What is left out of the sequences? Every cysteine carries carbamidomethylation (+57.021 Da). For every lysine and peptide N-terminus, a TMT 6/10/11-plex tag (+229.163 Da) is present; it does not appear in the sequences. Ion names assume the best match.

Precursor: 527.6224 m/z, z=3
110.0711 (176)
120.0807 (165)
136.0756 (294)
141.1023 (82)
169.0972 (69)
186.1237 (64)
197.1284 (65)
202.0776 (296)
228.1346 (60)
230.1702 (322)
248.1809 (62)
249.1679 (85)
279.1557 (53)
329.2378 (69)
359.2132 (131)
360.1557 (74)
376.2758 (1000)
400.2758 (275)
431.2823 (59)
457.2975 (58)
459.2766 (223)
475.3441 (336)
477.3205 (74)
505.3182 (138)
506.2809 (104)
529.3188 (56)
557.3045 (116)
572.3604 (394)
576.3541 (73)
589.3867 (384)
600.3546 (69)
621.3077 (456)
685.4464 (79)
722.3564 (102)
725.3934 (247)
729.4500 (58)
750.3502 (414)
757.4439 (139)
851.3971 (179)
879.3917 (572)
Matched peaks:
| m/z | ion |
|---|---|
| 376.28 | y1 +K |
| 475.34 | y2 +V |
| 589.39 | y3 +N |
| 359.21 | b1 +E |
| 506.28 | b2 +F |
| 621.31 | b3 +D |
| 750.35 | b4 +E |
| 879.39 | b5 +E |
| 572.36 | y3-NH3 |
| 685.45 | y4-NH3 |
| 722.36 | a4 |
| 851.40 | a5 |
| 228.13 | internal LN |
| 120.08 | immonium F |
| 230.17 | tag ion |
Possible peptides:
1. EFDEELNVK - 0.99
Elemental formula: C65[13C]8H115N13[15N]2O23; Error: -2.9 ppm; Backbone bonds with an ion: 8 of 8; Precursor neutral mass: 1579.845 Da; Residues whose order the peaks leave open: none

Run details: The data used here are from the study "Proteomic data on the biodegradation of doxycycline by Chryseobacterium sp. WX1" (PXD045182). Biological source: Chryseobacterium sp. P567. Experimental condition: strain: WX1; material: cells; time: 24 h; medium: doxycycline degradation medium. The peptides result from digestion with trypsin. Mass spectrometer Orbitrap Exploris 480, fragmentation HCD.